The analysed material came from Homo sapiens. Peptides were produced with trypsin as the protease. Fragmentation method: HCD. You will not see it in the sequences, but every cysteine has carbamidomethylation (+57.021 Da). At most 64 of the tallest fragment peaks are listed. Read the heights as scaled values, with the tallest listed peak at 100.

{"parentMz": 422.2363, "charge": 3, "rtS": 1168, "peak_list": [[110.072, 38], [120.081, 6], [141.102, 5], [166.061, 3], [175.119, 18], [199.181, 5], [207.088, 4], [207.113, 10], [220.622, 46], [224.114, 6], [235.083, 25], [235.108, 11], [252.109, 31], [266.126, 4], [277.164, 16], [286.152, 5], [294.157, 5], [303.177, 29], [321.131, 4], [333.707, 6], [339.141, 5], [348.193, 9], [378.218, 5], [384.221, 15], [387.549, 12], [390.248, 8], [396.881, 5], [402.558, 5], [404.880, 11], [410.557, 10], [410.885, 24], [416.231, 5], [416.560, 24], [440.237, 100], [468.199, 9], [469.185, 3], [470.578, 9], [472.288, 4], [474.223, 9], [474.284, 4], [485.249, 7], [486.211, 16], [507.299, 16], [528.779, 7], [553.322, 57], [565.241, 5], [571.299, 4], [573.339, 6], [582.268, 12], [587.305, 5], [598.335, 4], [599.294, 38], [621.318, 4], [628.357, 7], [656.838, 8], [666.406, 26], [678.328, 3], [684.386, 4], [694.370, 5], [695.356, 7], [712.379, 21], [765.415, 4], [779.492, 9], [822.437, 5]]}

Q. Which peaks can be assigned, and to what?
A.
- 175.119: y1 +R
- 303.177: y2 +Q
- 440.237: y3 +H
- 220.622: y3++
- 553.322: y4 +I
- 277.164: y4++
- 666.406: y5 +L
- 333.707: y5++
- 779.492: y6 +L
- 390.248: y6++
- 507.299: y8++ +SF
- 384.221: y9+++ +H
- 252.109: b2 +NH
- 339.141: b3 +S
- 486.211: b4 +F
- 599.294: b5 +L
- 712.379: b6 +L
- 286.152: y2-NH3
- 235.083: b2-NH3
- 321.131: b3-H2O
- 468.199: b4-H2O
- 469.185: b4-NH3
- 582.268: b5-NH3
- 694.370: b6-H2O
- 695.356: b6-NH3
- 224.114: a2
- 571.299: a5
- 684.386: a6
- 416.231: precursor-H2O+++
- 416.560: precursor-NH3+++
- 207.113: SF-CO internal
- 235.108: SF internal
- 266.126: HQ internal
- 348.193: SFL internal
- 485.249: HSFL internal
- 110.072: imm(H)
- 120.081: imm(F)

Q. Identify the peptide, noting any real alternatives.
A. {"NHSFLLIHQR": "99%"}